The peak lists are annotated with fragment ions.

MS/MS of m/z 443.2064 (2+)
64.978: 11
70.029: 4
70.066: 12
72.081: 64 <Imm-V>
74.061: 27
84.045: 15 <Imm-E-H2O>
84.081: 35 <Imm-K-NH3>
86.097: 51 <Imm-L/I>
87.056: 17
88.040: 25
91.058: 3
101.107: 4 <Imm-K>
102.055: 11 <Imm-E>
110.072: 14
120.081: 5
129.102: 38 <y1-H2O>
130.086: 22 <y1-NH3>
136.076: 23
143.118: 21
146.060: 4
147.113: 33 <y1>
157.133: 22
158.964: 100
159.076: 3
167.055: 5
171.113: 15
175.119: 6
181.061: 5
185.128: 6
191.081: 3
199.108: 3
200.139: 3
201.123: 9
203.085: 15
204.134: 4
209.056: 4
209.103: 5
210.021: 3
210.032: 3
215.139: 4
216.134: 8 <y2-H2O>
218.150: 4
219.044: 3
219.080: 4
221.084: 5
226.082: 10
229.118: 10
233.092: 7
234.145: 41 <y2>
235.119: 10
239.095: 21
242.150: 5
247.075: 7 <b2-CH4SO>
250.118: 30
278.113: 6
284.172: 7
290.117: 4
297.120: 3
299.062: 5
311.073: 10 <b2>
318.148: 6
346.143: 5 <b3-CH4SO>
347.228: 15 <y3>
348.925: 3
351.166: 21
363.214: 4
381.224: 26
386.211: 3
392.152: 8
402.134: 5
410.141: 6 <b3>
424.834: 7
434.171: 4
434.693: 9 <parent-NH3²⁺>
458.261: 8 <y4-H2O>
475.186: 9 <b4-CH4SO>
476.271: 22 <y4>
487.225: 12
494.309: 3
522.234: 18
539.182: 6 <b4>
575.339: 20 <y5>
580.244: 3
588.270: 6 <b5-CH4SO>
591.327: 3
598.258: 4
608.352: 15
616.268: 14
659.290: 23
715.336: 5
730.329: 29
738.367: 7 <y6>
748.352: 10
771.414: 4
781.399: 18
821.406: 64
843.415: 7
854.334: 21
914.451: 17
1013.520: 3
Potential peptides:
1) M(+15.99)M(+31.99)VEISK (90%)
Mods: oxidation on M1 and dioxidation on M2; Observed mass: 884.398 Da; Residues the ladder does not order: none

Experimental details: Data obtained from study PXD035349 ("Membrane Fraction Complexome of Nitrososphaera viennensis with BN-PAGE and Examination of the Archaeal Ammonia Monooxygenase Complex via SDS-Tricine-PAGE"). Biological source: Nitrososphaera viennensis EN76. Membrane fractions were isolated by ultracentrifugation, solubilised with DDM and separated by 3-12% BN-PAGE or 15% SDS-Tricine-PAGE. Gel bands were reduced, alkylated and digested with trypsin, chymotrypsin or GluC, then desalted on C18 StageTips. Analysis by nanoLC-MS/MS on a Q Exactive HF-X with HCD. The sample: strain: EN76; material: membrane fraction; medium: freshwater medium with ammonium chloride and pyruvate; setting: continuous bioreactor culture; extract: n-dodecyl-beta-D-maltoside solubilised membrane proteins, gel bands. The protease here was trypsin. These are deconvoluted peaks, so an ion of higher charge, the precursor included, can appear at its 1+ m/z.